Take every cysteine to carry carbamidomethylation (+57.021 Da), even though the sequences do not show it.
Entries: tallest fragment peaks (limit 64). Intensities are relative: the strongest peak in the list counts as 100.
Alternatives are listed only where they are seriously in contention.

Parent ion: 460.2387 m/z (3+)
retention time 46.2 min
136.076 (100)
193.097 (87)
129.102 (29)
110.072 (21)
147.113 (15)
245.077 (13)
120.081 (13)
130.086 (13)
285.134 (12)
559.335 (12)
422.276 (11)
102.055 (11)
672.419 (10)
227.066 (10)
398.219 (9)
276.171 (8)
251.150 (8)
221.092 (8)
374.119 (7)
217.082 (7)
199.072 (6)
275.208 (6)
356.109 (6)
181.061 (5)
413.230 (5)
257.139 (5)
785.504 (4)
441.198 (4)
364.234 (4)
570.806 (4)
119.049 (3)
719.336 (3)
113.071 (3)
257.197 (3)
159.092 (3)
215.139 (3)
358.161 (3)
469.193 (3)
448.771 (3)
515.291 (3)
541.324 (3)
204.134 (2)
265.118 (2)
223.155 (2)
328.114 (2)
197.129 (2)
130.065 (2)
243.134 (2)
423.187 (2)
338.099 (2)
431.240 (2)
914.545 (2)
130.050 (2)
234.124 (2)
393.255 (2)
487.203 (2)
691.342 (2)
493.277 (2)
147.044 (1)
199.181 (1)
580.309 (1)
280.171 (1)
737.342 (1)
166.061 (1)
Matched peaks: 102.055 immonium E; 110.072 immonium H; 120.081 immonium F; 129.102 y1-H2O; 130.086 y1-NH3; 136.076 immonium Y; 147.113 y1; 193.097 a2; 215.139 int. EI-CO; 217.082 int. ED-CO; 221.092 b2; 223.155 int. LH-CO; 227.066 int. ED-H2O; 243.134 int. EI; 245.077 int. ED; 251.150 int. LH; 257.139 int. HF-CO; 257.197 y2-H2O; 275.208 y2; 276.171 int. FK; 280.171 y4^2; 285.134 int. HF; 356.109 int. EDE-H2O; 358.161 int. DEI; 364.234 int. ILH; 374.119 int. EDE; 393.255 y6^2; 398.219 int. LHF; 413.230 int. HFK; 422.276 y3; 448.771 y7-H2O^2; 487.203 int. EDEI; 493.277 int. EILH; 515.291 y8^2; 541.324 y4-H2O; 559.335 y4; 570.806 y9-H2O^2; 672.419 y5; 785.504 y6; 914.545 y7
Match: GYEDEILHFKK
Match probability: 99%
Molecular formula: C64H95N15O19
Error: +1.0 ppm
Matched intensity: 89%
Bonds covered: 9 of 10
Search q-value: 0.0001
Organism: Mus musculus
Observed mass: 1377.694 Da
Order not fixed by the main ion series: G1-Y2

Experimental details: The specimen is from Mus musculus. Sample details: fraction: SAX fraction pH 3. Protease for the digest: trypsin. Fragmentation used: HCD.